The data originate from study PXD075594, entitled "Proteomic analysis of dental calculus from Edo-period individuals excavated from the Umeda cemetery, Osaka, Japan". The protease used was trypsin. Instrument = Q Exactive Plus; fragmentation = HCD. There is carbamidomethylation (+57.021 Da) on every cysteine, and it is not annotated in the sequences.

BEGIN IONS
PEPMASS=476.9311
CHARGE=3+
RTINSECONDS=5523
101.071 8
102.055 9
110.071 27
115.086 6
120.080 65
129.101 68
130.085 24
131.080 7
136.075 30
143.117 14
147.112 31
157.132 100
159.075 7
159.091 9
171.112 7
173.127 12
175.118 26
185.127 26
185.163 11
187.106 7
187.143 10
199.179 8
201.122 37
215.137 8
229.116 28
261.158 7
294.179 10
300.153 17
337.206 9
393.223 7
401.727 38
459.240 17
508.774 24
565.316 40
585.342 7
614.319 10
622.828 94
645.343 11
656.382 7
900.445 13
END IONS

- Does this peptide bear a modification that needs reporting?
  Nope.

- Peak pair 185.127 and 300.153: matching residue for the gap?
  Here the gap is 115.026, a match for aspartate (D) with its residue mass of 115.027.

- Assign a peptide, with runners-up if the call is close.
  AIDLVDEAASRLR (99%)

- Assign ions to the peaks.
  immonium E: 102.055
internal AS-CO: 131.080
a2: 157.132
internal AS: 159.075
y1: 175.118
b2: 185.127
internal ID-CO: 201.122
internal ID: 229.116
b3: 300.153
y6++: 337.206
y7++: 401.727
y8++: 459.240
y9++: 508.774
y10++: 565.316
y5-NH3: 585.342
y11-NH3++: 614.319
y11++: 622.828
y6-NH3: 656.382
y8-NH3: 900.445

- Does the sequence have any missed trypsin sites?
  The count is 1, after R11.